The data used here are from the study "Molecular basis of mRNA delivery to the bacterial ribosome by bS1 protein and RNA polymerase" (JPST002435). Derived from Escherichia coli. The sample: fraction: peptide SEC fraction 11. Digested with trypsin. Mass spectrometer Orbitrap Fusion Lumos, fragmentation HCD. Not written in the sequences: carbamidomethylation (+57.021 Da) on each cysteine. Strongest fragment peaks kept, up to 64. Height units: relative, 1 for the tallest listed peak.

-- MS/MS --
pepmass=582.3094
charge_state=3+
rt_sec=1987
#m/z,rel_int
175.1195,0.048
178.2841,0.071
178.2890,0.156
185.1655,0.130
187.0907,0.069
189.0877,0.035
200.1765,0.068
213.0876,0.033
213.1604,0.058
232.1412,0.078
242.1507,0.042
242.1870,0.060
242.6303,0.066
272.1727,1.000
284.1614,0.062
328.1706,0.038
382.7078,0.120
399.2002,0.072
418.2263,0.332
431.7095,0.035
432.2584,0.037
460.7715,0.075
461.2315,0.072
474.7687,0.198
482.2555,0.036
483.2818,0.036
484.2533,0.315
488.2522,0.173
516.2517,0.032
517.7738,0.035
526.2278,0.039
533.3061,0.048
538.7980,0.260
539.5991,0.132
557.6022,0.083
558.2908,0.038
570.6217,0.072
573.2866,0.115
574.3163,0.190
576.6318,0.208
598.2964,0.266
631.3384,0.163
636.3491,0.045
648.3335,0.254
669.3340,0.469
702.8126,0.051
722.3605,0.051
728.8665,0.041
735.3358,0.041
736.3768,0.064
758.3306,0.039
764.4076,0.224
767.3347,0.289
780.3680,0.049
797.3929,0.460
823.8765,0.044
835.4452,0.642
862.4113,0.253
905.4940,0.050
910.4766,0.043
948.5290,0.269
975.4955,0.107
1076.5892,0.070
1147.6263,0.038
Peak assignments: 175.1195 = y1 | 272.1727 = y2 | 484.2533 = y4 | 242.6303 = y4++ | 598.2964 = y5 | 669.3340 = y6 | 797.3929 = y7 | 399.2002 = y7++ | 910.4766 = y8 | 213.1604 = b2 | 636.3491 = b7 | 764.4076 = b8 | 382.7078 = b8++ | 835.4452 = b9 | 418.2263 = b9++ | 948.5290 = b10 | 474.7687 = b10++ | 1076.5892 = b11 | 538.7980 = b11++ | 1147.6263 = b12 | 574.3163 = b12++ | 631.3384 = b13++ | 780.3680 = y7-NH3 | 482.2555 = y9-H2O++ | 722.3605 = y14-H2O++ | 728.8665 = b15-NH3++ | 185.1655 = a2 | 576.6318 = p-NH3+++ | 213.0876 = int PD | 242.1507 = int LQ
Call: IVAHGSAQALQANPDPR, 99%
Molecular formula: C74H121N25O24 | Calculated monoisotopic mass: 1743.9016 Da | Mass error: +2.7 ppm | Explained intensity: 68% | Bonds covered: 10 of 16 | Taxon: Escherichia coli | Precursor neutral mass: 1743.906 Da